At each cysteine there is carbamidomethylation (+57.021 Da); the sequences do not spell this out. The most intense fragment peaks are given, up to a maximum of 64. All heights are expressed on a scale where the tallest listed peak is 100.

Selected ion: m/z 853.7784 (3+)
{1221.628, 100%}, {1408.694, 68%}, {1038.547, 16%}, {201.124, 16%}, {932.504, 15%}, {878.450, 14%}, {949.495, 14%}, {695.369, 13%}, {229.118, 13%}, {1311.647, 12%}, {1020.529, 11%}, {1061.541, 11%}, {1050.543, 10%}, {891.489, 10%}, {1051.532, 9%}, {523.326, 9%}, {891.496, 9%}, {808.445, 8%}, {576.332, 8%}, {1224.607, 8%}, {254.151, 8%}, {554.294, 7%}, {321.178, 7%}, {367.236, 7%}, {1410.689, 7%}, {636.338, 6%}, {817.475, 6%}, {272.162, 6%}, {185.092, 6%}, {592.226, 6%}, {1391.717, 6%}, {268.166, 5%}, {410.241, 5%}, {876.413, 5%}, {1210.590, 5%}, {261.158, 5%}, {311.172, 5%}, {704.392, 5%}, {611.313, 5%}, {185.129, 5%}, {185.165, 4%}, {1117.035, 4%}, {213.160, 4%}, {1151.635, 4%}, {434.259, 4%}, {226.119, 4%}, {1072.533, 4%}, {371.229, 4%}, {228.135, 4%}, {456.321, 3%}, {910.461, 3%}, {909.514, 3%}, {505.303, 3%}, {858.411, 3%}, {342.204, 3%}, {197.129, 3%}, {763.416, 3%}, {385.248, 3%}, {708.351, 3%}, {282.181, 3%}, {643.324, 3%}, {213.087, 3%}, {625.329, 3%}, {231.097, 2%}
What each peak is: 185.092 -> int. PS; 185.129 -> int. AL; 201.124 -> int. LS; 213.087 -> int. TE-H2O; 229.118 -> int. DL; 231.097 -> int. TE; 254.151 -> int. ALS-H2O; 268.166 -> b3; 272.162 -> int. ALS; 321.178 -> y3; 410.241 -> b5; 434.259 -> y4; 505.303 -> y5; 523.326 -> b6; 576.332 -> y6; 592.226 -> int. PSYED; 695.369 -> b8; 704.392 -> y7; 808.445 -> b9; 817.475 -> y8; 891.496 -> b10-H2O; 909.514 -> b10; 932.504 -> y9; 1020.529 -> b11-H2O; 1038.547 -> b11; 1061.541 -> y10; 1151.635 -> b12; 1224.607 -> y11; 1311.647 -> y12; 1408.694 -> y13
Top candidate: PAVAALGDLTELPSYEDIQAALSSK
Confidence: 90%
Chemical formula: C113H183N27O40 | Precursor error: +0.7 ppm | Bond coverage: 18 of 24 | Neutral mass: 2558.313 Da

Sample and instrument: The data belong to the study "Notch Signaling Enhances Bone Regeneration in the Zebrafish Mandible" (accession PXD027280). The sample was prepared from Danio rerio. The sample: material: regenerating mandible tissue. The protease used was trypsin. Measured on Q Exactive HF. Note that fragments of known charge are reported as if singly charged.